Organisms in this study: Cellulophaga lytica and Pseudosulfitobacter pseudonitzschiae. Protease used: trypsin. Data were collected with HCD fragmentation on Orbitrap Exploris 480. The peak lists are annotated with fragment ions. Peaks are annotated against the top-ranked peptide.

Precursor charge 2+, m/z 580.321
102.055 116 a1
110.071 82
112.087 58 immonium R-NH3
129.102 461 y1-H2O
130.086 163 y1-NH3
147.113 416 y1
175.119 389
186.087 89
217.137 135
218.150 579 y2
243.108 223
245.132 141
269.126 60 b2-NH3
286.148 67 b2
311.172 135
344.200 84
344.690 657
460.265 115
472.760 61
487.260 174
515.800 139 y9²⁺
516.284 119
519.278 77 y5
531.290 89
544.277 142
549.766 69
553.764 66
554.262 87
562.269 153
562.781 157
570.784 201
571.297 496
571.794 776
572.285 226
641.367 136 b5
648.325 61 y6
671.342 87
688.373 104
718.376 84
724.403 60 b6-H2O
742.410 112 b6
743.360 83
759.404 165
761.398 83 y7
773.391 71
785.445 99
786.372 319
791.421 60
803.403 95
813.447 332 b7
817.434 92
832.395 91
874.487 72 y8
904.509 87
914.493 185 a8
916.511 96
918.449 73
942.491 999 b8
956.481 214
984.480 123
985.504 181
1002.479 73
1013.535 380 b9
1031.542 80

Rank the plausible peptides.
ERIIETAEAK
Probability: 99%
Probably mixed in: ANGIDVERER/2 at m/z 579.80, with 175.119 = y1, 186.087 = b2, 243.108 = b3, 460.265 = y3, 688.373 = y5, 803.403 = y6, 984.480 = b9